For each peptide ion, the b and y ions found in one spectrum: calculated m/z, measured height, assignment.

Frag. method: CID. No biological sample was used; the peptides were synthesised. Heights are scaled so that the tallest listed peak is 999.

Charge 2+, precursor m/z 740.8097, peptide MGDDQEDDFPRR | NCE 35
331.220 10 y(2)
403.201 20 y(6)^2+
419.123 100 b(4)
428.273 30 y(3)
531.752 230 y(8)^2+
547.182 30 b(5)
575.341 999 y(4)
589.265 370 y(9)^2+
646.779 70 y(10)^2+
675.289 20 y(11)^2+
676.224 60 b(6)
690.368 210 y(5)
791.251 120 b(7)
805.395 30 y(6)
906.278 589 b(8)
1306.500 30 b(11)

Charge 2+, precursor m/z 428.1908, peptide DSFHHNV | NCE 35
203.066 69 b(2)
232.129 103 y(2)
253.627 17 y(4)^2+
312.630 34 b(5)^2+
327.161 362 y(5)^2+
350.135 241 b(3)
369.188 138 y(3)
369.651 999 b(6)^2+
370.677 603 y(6)^2+
487.194 69 b(4)
506.247 224 y(4)
624.253 207 b(5)
653.315 138 y(5)
738.295 69 b(6)
740.347 17 y(6)

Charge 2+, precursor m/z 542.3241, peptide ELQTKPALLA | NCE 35
203.139 250 y(2)
243.134 89 b(2)
316.223 54 y(3)
371.193 107 b(3)
384.716 54 b(7)^2+
421.261 214 y(8)^2+
441.258 54 b(8)^2+
472.240 107 b(4)
477.803 161 y(9)^2+
484.313 606 y(5)
497.800 999 b(9)^2+
600.335 107 b(5)
612.408 161 y(6)
713.456 375 y(7)
841.514 268 y(8)
881.509 375 b(8)

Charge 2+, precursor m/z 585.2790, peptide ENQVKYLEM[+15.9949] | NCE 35
166.053 35 y(1)
244.093 35 b(2)
295.096 123 y(2)
372.151 53 b(3)
408.180 70 y(3)
438.235 53 b(7)^2+
463.736 70 y(7)^2+
471.220 88 b(4)
502.756 999 b(8)^2+
520.758 105 y(8)^2+
571.243 228 y(4)
599.315 18 b(5)
699.338 403 y(5)
762.378 18 b(6)
798.407 158 y(6)
875.462 140 b(7)
926.465 53 y(7)
1004.505 263 b(8)

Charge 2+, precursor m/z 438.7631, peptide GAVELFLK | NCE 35
129.066 30 b(2)
147.113 60 y(1)
228.134 120 b(3)
260.197 60 y(2)
357.177 70 b(4)
374.734 999 y(6)^2+
407.265 130 y(3)
410.252 110 y(7)^2+
470.261 80 b(5)
520.349 160 y(4)
617.329 70 b(6)
649.392 519 y(5)
730.413 190 b(7)
748.460 420 y(6)

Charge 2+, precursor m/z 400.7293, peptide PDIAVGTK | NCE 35
147.113 80 y(1)
213.087 699 b(2)
248.160 40 y(2)
305.182 260 y(3)
326.171 240 b(3)
404.250 60 y(4)
475.287 629 y(5)
496.277 80 b(5)
553.298 20 b(6)
588.372 999 y(6)
654.346 20 b(7)
703.398 629 y(7)

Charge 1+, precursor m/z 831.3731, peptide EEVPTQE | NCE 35
259.092 30 b(2)
276.119 30 y(2)
377.167 20 y(3)
474.219 999 y(4)
556.261 10 b(5)
573.288 120 y(5)
684.320 160 b(6)

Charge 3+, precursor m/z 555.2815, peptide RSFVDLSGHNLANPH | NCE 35
253.130 210 y(2)
359.698 10 b(6)^2+
367.172 50 y(3)
391.209 20 b(3)
401.701 110 y(7)^2+
403.214 20 b(7)^2+
430.212 60 y(8)^2+
431.725 10 b(8)^2+
438.210 100 y(4)
473.728 40 y(9)^2+
490.277 40 b(4)
500.254 170 b(9)^2+
530.270 490 y(10)^2+
605.304 500 b(5)
613.817 190 b(11)^2+
649.336 320 b(12)^2+
665.337 210 y(6)
706.357 999 b(13)^2+
710.852 40 y(13)^2+
718.388 270 b(6)
754.368 190 y(14)^2+
754.884 160 b(14)^2+
802.395 30 y(7)
805.420 80 b(7)
859.417 20 y(8)
862.442 210 b(8)
946.449 20 y(9)
999.501 30 b(9)

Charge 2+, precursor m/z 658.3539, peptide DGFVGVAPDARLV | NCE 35
320.124 80 b(3)
371.216 20 y(7)^2+
387.271 20 y(3)
419.193 50 b(4)
458.309 70 y(4)
476.214 50 b(5)
498.795 60 y(10)^2+
543.272 80 b(11)^2+
572.330 30 y(11)^2+
573.336 20 y(5)
575.282 210 b(6)
599.814 999 b(12)^2+
600.840 50 y(12)^2+
646.320 170 b(7)
670.388 380 y(6)
741.425 460 y(7)
743.372 20 b(8)
840.494 60 y(8)
858.399 20 b(9)
897.515 250 y(9)
929.436 20 b(10)
996.584 40 y(10)
1085.537 30 b(11)
1198.621 20 b(12)

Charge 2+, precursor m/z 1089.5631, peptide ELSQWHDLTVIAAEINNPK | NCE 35
585.336 150 y(5)
644.304 100 b(5)
661.841 450 b(11)^2+
714.378 200 y(6)
732.878 350 b(13)^2+
781.363 200 b(6)
785.415 350 y(7)
856.452 799 y(8)
860.954 200 y(15)^2+
896.390 250 b(7)
910.963 100 b(16)^2+
924.984 200 y(16)^2+
967.984 100 b(17)^2+
968.500 250 y(17)^2+
969.536 999 y(9)
1009.474 300 b(8)
1025.042 100 y(18)^2+
1068.605 549 y(10)
1110.521 100 b(9)
1169.652 450 y(11)
1209.590 450 b(10)
1282.737 200 y(12)
1322.674 350 b(11)
1393.711 150 b(12)
1397.763 599 y(13)
1464.748 150 b(13)
1534.822 749 y(14)
1593.791 100 b(14)
1720.902 50 y(15)
1820.918 100 b(16)
1934.961 150 b(17)
1935.992 50 y(17)

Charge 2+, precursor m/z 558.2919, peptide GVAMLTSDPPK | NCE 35
228.134 100 b(3)
244.166 40 y(2)
322.666 20 y(6)^2+
341.218 999 y(3)
359.175 90 b(4)
444.728 110 y(8)^2+
456.245 130 y(4)
472.259 310 b(5)
480.247 230 y(9)^2+
543.277 210 y(5)
573.307 110 b(6)
644.325 500 y(6)
660.339 90 b(7)
757.409 480 y(7)
775.365 859 b(8)
872.418 30 b(9)
888.450 190 y(8)
959.487 230 y(9)
969.471 30 b(10)

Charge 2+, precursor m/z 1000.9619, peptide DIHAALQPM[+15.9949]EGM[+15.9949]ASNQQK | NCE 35
366.177 100 b(3)
437.214 170 b(4)
508.251 310 b(5)
517.273 30 y(4)
604.305 70 y(5)
621.336 380 b(6)
675.342 50 y(6)
749.394 739 b(7)
818.377 30 y(15)^2+
822.377 20 y(7)
846.447 20 b(8)
863.880 20 b(16)^2+
879.399 120 y(8)
886.906 190 y(16)^2+
927.909 110 b(17)^2+
943.448 290 y(17)^2+
993.482 40 b(9)
1122.525 70 b(10)
1155.477 10 y(10)
1179.546 20 b(11)
1252.530 999 y(11)
1326.582 50 b(12)
1380.588 180 y(12)
1397.619 30 b(13)
1484.651 20 b(14)
1493.672 120 y(13)
1564.709 100 y(14)
1598.694 20 b(15)
1635.746 40 y(15)
1726.752 20 b(16)